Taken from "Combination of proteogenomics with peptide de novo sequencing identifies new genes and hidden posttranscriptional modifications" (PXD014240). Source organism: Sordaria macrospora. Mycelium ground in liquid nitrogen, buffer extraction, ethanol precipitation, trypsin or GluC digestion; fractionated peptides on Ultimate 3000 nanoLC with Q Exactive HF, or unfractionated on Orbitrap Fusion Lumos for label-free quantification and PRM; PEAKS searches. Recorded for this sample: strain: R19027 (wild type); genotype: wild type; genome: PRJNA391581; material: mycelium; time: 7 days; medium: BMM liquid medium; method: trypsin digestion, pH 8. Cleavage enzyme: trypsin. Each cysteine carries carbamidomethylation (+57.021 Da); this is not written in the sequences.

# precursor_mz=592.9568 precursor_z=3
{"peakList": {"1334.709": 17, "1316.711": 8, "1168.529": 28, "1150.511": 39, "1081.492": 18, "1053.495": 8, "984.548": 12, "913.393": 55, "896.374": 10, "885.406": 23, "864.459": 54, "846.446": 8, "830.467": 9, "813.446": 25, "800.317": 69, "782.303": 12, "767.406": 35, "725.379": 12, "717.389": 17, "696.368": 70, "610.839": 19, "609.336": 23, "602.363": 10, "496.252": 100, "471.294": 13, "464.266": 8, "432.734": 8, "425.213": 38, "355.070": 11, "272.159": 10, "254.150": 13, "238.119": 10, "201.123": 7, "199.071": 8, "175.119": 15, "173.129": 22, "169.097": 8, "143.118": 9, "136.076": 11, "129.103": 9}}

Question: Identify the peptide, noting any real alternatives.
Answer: [-17.0265]-QSEDNSRLPASIAYSR, secure, 99%

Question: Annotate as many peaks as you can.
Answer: 175.119 = y1 | 425.213 = y3 | 496.252 = y4 | 609.336 = y5 | 696.368 = y6 | 767.406 = y7 | 864.459 = y8 | 432.734 = y8²⁺ | 610.839 = y11²⁺ | 1334.709 = y12 | 725.379 = y13²⁺ | 199.071 = b2 | 800.317 = b7 | 913.393 = b8 | 1081.492 = b10 | 1168.529 = b11 | 846.446 = y8-H2O | 1316.711 = y12-H2O | 782.303 = b7-H2O | 896.374 = b8-NH3 | 1150.511 = b11-H2O | 885.406 = a8 | 1053.495 = a10 | 169.097 = int(PA) | 173.129 = int(SI-CO) | 201.123 = int(SI) | 254.150 = int(ASI-H2O) | 272.159 = int(ASI) | 136.076 = immonium Y

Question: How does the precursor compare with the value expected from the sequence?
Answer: The m/z should be 592.9552 in theory, so the error is +2.7 ppm.

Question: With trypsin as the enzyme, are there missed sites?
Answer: 1; cleavage was missed after R7.

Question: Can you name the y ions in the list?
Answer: y1, y3, y4, y5, y6, y7, y8, y11, y12 and y13.